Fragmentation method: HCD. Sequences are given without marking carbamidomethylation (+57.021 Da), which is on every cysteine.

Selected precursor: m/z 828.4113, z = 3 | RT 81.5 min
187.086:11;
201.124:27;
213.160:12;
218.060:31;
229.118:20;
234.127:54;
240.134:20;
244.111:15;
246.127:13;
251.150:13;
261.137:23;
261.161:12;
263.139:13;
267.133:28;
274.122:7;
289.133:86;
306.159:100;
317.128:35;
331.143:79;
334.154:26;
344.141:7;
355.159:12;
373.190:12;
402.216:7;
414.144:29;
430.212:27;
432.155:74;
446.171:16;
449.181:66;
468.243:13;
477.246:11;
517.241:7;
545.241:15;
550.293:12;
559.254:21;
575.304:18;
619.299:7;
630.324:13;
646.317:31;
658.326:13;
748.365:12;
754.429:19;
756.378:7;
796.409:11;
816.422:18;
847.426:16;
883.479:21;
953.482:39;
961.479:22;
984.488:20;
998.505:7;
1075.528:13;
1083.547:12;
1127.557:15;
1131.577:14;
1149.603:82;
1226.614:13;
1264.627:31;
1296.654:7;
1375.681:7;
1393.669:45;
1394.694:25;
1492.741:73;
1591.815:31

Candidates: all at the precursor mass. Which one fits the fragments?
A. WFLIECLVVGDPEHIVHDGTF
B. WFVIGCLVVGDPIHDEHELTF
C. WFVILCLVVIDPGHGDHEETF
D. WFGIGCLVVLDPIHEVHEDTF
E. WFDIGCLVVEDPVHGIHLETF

Answer E: WFDIGCLVVEDPVHGIHLETF.

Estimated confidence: 99%
Assigned peaks: y2 (267.133), y5 (646.317), y7 (816.422), y8 (953.482), y8^2+ (477.246), y10 (1149.603), y10^2+ (575.304), y11 (1264.627), y12 (1393.669), y13 (1492.741), y14 (1591.815), y14^2+ (796.409), y17^2+ (961.479), y19^2+ (1075.528), b2 (334.154), b3 (449.181), y8-18^2+ (468.243), a2 (306.159), internal DI-28 (201.124), internal LV (213.160), internal GC (218.060), internal DI (229.118), internal CL-28 (246.127), internal IH (251.150), internal CL (274.122), internal IGC (331.143), internal CLV (373.190), internal GCLV (430.212), internal DIGC (446.171)